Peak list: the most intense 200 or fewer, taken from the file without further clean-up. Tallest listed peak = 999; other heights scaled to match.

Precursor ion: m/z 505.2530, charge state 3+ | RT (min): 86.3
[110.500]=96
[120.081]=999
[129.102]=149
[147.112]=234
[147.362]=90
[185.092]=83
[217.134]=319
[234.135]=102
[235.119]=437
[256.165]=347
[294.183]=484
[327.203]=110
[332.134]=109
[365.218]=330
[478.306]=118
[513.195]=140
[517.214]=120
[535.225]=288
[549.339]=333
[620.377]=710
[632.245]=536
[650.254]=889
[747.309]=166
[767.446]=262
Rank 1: HPDANDPFAALAFK
Confidence: 99%
Runners-up: none
Chemical formula: C70H100N18O20; Backbone bonds with an ion: 10 of 13; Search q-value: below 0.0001; Measured neutral mass: 1512.737 Da; Order taken from the database: H1-P2, D3-N5
Peaks accounted for: 120.081 Imm-F, 650.254 b6+, 620.377 y6+, 632.245 b6-H2O+, 294.183 y2+, 235.119 b2+, 256.165 int. AAL, 549.339 y5+, 365.218 y3+, 535.225 b5+, 767.446 y7+, 147.112 y1+, 747.309 b7+, 129.102 y1-H2O+, 513.195 int. PDAND, 517.214 b5-H2O+, 478.306 y4+, 327.203 int. AALA, 332.134 b3-H2O+

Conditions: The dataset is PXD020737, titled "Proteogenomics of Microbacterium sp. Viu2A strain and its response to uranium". The sample was sourced from Microbacterium sp. Recorded for this sample: strain: Viu2A. Digestion: trypsin. MS/MS acquired on Q Exactive HF.